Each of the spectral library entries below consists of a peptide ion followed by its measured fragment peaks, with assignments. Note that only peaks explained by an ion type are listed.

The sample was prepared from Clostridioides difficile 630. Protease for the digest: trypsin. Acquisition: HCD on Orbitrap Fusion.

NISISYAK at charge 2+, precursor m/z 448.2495
BEGIN PEAKS
147.113 (161) [y1];
200.139 (999) [a2];
201.123 (146) [y2-NH3];
211.107 (40) [b2-NH3];
218.150 (274) [y2];
223.108 (93) [SY-CO internal];
228.134 (88) [b2];
235.108 (22) [YA internal];
251.103 (108) [SY internal];
270.145 (126) [SIS-H2O internal];
288.155 (144) [SIS internal];
297.156 (26) [b3-H2O];
315.168 (15) [b3];
322.139 (48) [SYA internal];
381.214 (150) [y3];
411.225 (22) [b4-NH3];
450.233 (22) [y4-H2O];
451.219 (18) [y4-NH3];
468.245 (317) [y4];
581.326 (75) [y5];
650.351 (20) [y6-H2O];
668.362 (413) [y6];
678.347 (25) [b6]
END PEAKS
Chance of being right: 0.99

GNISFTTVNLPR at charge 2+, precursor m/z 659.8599
BEGIN PEAKS
155.045 (104) [b2-NH3];
172.072 (536) [b2];
175.119 (71) [y1];
183.114 (37) [IS-H2O internal];
201.124 (84) [IS internal];
235.106 (53) [SF internal];
255.146 (110) [y2-NH3];
257.161 (63) [a3];
272.171 (291) [y2];
285.155 (146) [b3];
355.162 (79) [b4-NH3];
372.188 (81) [b4];
385.257 (88) [y3];
499.295 (198) [y4];
598.361 (166) [y5];
699.413 (391) [y6];
800.461 (699) [y7];
947.530 (501) [y8];
1034.562 (999) [y9]
END PEAKS
Chance of being right: 0.99

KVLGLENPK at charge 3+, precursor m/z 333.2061
BEGIN PEAKS
147.113 (222) [y1];
171.113 (41) [LG internal];
185.165 (28) [VL-CO internal];
200.176 (77) [a2];
210.160 (108) [b2-H2O];
211.144 (34) [b2-NH3];
213.160 (19) [VL internal];
226.083 (66) [EN-H2O internal];
226.155 (190) [y2-H2O];
227.138 (19) [y2-NH3];
228.170 (46) [b2];
244.093 (42) [EN internal];
244.165 (999) [y2];
270.181 (34) [VLG internal];
284.197 (17) [LGL internal];
313.259 (55) [a3];
323.244 (56) [b3-H2O];
341.182 (104) [y3-NH3];
341.253 (43) [b3];
358.208 (111) [y3];
370.281 (165) [a4];
380.266 (60) [b4-H2O];
381.251 (41) [b4-NH3];
398.276 (199) [b4];
469.241 (186) [y4-H2O];
483.365 (60) [a5];
487.251 (121) [y4];
511.362 (34) [b5];
657.359 (18) [y6]
END PEAKS
Chance of being right: 0.99

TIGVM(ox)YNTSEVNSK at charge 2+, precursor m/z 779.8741
BEGIN PEAKS
147.113 (70) [y1];
157.097 (93) [GV internal];
187.144 (999) [a2];
215.140 (287) [b2];
234.145 (116) [y2];
247.110 (47) [VM(ox) internal];
254.149 (60) [b3-H2O];
272.160 (402) [b3];
283.111 (89) [M(ox)Y-CO internal];
304.132 (205) [GVM(ox) internal];
311.105 (70) [M(ox)Y internal];
331.161 (69) [y3-NH3];
343.232 (129) [a4];
348.188 (275) [y3];
371.230 (60) [b4];
425.151 (47) [M(ox)YN internal];
447.259 (163) [y4];
576.300 (88) [y5];
586.256 (82) [y10-NH3^2+];
663.331 (208) [y6];
764.379 (224) [y7];
878.421 (239) [y8];
1023.476 (44) [y9-H2O];
1041.479 (324) [y9];
1124.526 (186) [y10-CH4SO];
1188.525 (150) [y10];
1344.619 (83) [y12]
END PEAKS
Chance of being right: 0.99

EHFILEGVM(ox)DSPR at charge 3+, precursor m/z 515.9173
BEGIN PEAKS
175.119 (473) [y1];
249.098 (228) [b2-H2O];
255.145 (128) [y2-NH3];
267.111 (434) [b2];
272.171 (195) [y2];
279.138 (229) [y5-CH4SO^2+];
311.135 (118) [y5^2+];
359.204 (772) [y3];
396.169 (214) [b3-H2O];
414.176 (977) [b3];
474.230 (700) [y4];
499.263 (125) [a4];
509.251 (244) [b4-H2O];
527.264 (449) [b4];
557.267 (999) [y5-CH4SO];
621.269 (732) [y5];
640.347 (382) [b5];
808.402 (174) [b7-H2O];
826.410 (311) [b7]
END PEAKS
Chance of being right: 0.99